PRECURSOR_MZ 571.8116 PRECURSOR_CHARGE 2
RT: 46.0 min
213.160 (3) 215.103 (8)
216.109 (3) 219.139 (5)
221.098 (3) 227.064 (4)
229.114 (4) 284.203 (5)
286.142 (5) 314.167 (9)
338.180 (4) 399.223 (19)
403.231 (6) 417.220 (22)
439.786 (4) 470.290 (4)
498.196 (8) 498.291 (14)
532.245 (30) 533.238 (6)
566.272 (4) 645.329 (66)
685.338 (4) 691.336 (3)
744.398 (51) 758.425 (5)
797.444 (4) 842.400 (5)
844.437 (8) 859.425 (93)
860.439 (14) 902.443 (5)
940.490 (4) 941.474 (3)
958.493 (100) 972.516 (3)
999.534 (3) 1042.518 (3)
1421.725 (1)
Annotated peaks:
532.245 → y5
645.329 → y6 +I
744.398 → y7 +V
399.223 → b4
498.291 → b5 +V
314.167 → y6-18(2+)
Leading candidate: LTSPVIGNGER
Probability: 90%
Modifications: none
Molecular formula: C48H83N15O17
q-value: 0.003
Organism: Oncorhynchus mykiss
Observed mass: 1141.609 Da
Order not shown by the fragments: L1-P4, G7-R11

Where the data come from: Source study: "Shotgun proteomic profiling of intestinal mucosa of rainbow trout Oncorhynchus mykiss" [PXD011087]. Sample source (organism): Oncorhynchus mykiss. Conditions of this sample: material: posterior intestinal mucosa; treatment: Yersinia ruckeri biotype 2 (A7959-11) bath exposure; time: 3 days post exposure; extract: FASP tryptic digest. Digestion was done with trypsin. Instrument: TripleTOF 5600.